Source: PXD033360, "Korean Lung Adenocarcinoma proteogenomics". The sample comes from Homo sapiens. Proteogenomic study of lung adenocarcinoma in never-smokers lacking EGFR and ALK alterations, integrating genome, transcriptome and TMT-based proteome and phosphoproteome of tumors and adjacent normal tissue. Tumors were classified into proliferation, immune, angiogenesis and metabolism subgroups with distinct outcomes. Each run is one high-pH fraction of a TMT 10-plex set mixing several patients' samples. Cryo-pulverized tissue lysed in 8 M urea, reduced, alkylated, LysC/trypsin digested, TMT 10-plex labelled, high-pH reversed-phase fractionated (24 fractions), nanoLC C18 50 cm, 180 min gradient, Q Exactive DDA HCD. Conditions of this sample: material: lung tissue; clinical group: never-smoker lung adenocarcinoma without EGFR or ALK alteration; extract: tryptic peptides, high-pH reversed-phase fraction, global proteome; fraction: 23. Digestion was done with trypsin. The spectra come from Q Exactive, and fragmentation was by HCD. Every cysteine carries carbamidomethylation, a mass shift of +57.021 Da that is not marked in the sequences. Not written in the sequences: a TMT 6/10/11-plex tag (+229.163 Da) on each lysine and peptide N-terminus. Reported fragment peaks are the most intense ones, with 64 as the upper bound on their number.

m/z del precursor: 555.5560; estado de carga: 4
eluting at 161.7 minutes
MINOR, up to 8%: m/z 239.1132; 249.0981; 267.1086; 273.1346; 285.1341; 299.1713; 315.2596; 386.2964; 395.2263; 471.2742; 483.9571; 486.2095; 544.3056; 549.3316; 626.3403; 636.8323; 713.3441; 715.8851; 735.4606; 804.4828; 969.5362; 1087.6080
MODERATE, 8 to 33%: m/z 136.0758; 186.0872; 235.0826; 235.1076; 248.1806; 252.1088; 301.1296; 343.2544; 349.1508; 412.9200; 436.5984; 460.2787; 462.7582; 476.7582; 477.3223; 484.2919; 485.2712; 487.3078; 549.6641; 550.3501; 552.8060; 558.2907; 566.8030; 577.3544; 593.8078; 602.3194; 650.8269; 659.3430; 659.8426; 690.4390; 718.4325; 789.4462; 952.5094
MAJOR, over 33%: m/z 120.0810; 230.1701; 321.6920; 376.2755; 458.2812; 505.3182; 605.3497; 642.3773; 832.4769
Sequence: LDFINHYANLFHEK - high
Formula: C99[13C]8H157N23[15N]2O26
Calculated mass: 2218.1941 Da
Precursor mass error: +0.4 ppm
Matched intensity: 86%
Bonds covered: 13 of 13
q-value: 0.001
Measured neutral mass: 2218.195 Da
Peptide ends: one end was not made by the enzyme
Order not fixed by the main ion series: none
Peaks accounted for: y2 (505.3182); b2 (458.2812); y1 (376.2755); b5 (832.4769); b3 (605.3497); y3 (642.3773); tag ion (230.1701); immonium F (120.0810); y3²⁺ (321.6920); immonium Y (136.0758); b6²⁺ (485.2712); b4 (718.4325); y4 (789.4462); a3 (577.3544); b9²⁺ M+1 (659.8426); b9²⁺ (659.3430); b6-NH3²⁺ (476.7582); b8²⁺ (602.3194); internal-YAN (349.1508); b7²⁺ (566.8030); b1 (343.2544); y2-H2O (487.3078); internal-AN (186.0872); a4 (690.4390); b6-NH3 (952.5094); internal-NH (252.1088); b9-NH3²⁺ (650.8269); internal-YA (235.1076); b7-NH3²⁺ (558.2907); internal-HY (301.1296); b8-NH3²⁺ (593.8078); internal-HY-CO (273.1346); internal-HE (267.1086); a5 (804.4828); y7²⁺ (544.3056); internal-FH (285.1341); y4²⁺ (395.2263); b6 (969.5362); internal-NHYA (486.2095); a1 (315.2596); internal-HE-H2O (249.0981); y7 (1087.6080); b10²⁺ (715.8851); internal-HE-CO (239.1132); internal-ANL (299.1713)